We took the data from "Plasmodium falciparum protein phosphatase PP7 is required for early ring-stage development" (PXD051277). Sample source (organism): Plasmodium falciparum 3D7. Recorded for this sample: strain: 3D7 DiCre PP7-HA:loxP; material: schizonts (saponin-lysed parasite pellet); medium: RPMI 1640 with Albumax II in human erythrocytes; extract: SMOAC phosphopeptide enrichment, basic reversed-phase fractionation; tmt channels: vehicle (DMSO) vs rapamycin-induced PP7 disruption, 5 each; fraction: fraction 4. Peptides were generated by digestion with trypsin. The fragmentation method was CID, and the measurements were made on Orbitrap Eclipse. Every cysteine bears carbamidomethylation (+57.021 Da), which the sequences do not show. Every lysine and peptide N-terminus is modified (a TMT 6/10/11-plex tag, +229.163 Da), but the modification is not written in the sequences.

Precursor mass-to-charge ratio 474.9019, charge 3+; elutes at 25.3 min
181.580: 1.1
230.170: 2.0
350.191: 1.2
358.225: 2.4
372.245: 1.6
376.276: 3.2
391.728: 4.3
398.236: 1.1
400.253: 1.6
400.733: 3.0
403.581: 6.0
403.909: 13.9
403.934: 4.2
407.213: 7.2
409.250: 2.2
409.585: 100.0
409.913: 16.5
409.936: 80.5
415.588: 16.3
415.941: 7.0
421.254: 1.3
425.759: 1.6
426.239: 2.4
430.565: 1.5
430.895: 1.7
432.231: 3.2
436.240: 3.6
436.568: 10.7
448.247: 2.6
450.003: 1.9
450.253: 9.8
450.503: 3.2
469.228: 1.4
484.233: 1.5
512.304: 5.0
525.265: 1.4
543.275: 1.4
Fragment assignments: y1 +K (376.276), y2 +S[Phospho] (543.275), y3^2+ +R (350.191), y4^2+ +N (407.213), y2-H2O (525.265), y4-H3PO4^2+ (358.225), b3-H3PO4 (512.304), b5-H3PO4^2+ (391.728), p-NH3^3+ (469.228), whole tag (230.170)
Best hit: VNS[Phospho]NRS[Phospho]K
Reliability: 90%
Competing matches: none close
Modified residues: phosphorylation on S3 and phosphorylation on S6 | Molecular formula: C47[13C]8H99N15[15N]2O22P2 | Calculated monoisotopic mass: 1421.6835 Da | Backbone bonds with an ion: 4 of 6 | Organism: Plasmodium falciparum | Stretches of unproven order: V1-S3